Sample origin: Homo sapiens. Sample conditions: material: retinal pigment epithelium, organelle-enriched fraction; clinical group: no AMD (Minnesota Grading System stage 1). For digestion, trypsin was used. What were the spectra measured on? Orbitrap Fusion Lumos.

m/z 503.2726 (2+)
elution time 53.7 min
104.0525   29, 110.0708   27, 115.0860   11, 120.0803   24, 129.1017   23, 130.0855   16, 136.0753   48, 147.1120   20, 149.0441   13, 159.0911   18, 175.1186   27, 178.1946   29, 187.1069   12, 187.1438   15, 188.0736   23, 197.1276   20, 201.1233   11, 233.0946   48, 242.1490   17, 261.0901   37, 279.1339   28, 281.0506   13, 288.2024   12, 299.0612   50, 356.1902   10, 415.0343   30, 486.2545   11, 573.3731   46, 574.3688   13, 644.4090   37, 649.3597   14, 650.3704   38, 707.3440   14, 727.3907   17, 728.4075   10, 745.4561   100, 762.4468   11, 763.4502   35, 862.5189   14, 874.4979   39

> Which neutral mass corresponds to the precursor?
It is 1004.531 Da, since (m/z − 1.00728) × 2 gives that value.

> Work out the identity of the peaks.
175.1186 → y1 +R
288.2024 → y2 +L
573.3731 → y5 +ATL
644.4090 → y6 +A
745.4561 → y7 +T
874.4979 → y8 +E
261.0901 → b2 +ME
233.0946 → a2
104.0525 → imm(M)

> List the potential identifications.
{"METAATLLR": "99%"}

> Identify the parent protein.
Superkiller complex protein 2 (SKIC2, Q15477), residues 1226 to 1234.

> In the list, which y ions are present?
y1, y2, y5, y6, y7 and y8.